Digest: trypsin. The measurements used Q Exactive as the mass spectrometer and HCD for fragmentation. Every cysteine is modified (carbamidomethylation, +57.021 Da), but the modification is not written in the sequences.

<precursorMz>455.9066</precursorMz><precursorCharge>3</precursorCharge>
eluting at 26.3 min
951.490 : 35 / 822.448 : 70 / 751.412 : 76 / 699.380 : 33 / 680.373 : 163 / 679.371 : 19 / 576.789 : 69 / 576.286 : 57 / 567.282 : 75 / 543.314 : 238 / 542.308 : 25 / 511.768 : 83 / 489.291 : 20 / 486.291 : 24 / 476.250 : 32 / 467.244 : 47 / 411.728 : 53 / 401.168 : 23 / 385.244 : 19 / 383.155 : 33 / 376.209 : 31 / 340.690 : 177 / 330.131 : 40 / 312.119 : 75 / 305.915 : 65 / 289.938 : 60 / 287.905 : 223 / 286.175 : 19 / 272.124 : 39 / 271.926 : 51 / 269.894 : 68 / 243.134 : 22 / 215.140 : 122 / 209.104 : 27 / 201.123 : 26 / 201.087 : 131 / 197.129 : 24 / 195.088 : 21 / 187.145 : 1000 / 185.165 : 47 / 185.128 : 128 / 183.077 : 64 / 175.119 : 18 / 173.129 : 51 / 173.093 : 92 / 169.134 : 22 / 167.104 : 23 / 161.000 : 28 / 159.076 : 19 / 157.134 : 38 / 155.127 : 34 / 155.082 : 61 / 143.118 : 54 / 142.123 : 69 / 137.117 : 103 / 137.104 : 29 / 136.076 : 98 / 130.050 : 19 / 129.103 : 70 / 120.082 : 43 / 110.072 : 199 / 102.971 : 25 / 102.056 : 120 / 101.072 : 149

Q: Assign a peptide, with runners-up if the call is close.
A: TIEAEAAHGTVTR(+10)
Posterior probability: 0.99

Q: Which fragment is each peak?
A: 102.056: imm E; 110.072: imm H; 159.076: internal-GT; 173.093: internal-EA-CO; 173.129: internal-TV-CO; 183.077: internal-EA-H2O; 185.128: y1; 187.145: a2; 195.088: internal-HG; 197.129: b2-H2O; 201.087: internal-EA; 201.123: internal-TV; 209.104: internal-AH; 215.140: b2; 243.134: internal-IE; 272.124: internal-AEA; 286.175: y2; 312.119: internal-EAE-H2O; 330.131: internal-EAE; 340.690: y6^2; 376.209: y7^2; 385.244: y3; 401.168: internal-EAEA; 411.728: y8^2; 467.244: y9-H2O^2; 476.250: y9^2; 486.291: y4; 511.768: y10^2; 543.314: y5; 567.282: y11-H2O^2; 576.286: y11^2; 576.789: y11^2 M+1; 680.373: y6; 751.412: y7; 822.448: y8; 951.490: y9

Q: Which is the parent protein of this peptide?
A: Isocitrate dehydrogenase [NADP], mitochondrial (IDH2, P48735, Homo sapiens), residues 341 to 353.